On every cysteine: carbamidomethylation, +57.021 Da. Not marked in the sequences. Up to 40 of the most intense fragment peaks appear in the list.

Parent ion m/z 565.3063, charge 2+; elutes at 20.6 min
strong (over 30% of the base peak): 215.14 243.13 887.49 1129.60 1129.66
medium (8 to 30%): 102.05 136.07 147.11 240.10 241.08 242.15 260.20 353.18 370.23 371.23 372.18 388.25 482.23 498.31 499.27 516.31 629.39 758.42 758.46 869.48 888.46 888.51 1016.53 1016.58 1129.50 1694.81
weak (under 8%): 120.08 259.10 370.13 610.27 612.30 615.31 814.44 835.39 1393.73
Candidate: LEEELQQLK
Estimated probability: 99%
PTMs: none | Error: -4.1 ppm | Source protein: Cytoskeleton-associated protein 4 (Ckap4, Q8BMK4) | Species: Mus musculus
Peak annotations: 147.11 is y1, 215.14 is a2, 243.13 is b2, 260.20 is y2, 371.23 is y3-NH3, 372.18 is b3, 388.25 is y3, 516.31 is y4, 629.39 is y5, 869.48 is y7-H2O, 887.49 is y7, 1016.53 is y8

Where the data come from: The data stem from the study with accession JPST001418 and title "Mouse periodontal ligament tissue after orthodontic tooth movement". The sample originates from Mus musculus. PFA-fixed, EDTA-decalcified cryosections, laser microdissection; SDS extraction, in-gel trypsin digestion; nanoLC C18 40-min gradient on TripleTOF 5600+, data-dependent acquisition, triplicate injections; Mascot search, spectral counting. Experimental condition: strain: C57BL/6J; material: periodontal ligament, distal side (tension); treatment: orthodontic tooth movement (Ni-Ti coil spring, 25 gf); time: 14 days. The proteins were cleaved with trypsin. Mass spectrometer: TripleTOF 5600.